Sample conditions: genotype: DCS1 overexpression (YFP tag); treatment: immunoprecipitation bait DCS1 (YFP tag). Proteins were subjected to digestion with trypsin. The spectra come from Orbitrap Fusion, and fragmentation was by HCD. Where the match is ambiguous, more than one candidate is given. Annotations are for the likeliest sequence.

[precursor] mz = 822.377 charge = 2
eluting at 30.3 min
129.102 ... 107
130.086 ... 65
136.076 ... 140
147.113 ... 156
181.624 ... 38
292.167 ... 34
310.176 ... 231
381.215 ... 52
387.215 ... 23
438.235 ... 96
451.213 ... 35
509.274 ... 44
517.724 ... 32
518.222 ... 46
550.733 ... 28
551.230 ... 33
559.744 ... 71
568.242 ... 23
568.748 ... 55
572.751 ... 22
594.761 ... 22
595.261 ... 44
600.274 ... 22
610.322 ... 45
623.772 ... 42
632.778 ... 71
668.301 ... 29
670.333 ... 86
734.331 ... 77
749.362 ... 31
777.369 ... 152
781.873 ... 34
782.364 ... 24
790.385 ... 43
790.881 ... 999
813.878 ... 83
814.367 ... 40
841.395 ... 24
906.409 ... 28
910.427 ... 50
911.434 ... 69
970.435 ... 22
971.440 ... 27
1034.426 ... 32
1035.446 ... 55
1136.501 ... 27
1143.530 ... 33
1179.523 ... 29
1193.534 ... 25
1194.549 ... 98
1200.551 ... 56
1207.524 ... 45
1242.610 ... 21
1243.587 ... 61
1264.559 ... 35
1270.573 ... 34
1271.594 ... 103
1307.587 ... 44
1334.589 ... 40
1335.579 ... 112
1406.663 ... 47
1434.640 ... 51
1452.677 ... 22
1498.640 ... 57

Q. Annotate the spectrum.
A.
147.113 → y1
310.176 → y2
381.215 → y3
438.235 → y4
509.274 → y5
610.322 → y6
910.427 → y9
1193.534 → y12
451.213 → b3
734.331 → b6
1034.426 → b9
517.724 → b9 2+
568.242 → b10 2+
1334.589 → b13
129.102 → y1-H2O
130.086 → y1-NH3
292.167 → y2-H2O
387.215 → b3-CH4SO
670.333 → b6-CH4SO
841.395 → b8-CH4SO
970.435 → b9-CH4SO
594.761 → b11-H2O 2+
595.261 → b11-NH3 2+
623.772 → b12-NH3 2+
790.385 → p-CH4SO 2+
813.878 → p-NH3 2+
136.076 → imm Y
971.440 → b9-CH4SO isotope

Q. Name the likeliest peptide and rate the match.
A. M(ox)FRPADGNETAGAYK
Probability correct: 99%

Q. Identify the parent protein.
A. Transketolase-1, chloroplastic (TKL-1, Q8RWV0), residues 568 to 582; it is shared, with other genes numbering 5.

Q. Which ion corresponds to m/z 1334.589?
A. m/z 1334.589: b13, the first 13 residues (MFRPADGNETAGA), charge 1+.

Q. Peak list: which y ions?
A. y1, y2, y3, y4, y5, y6, y9 and y12.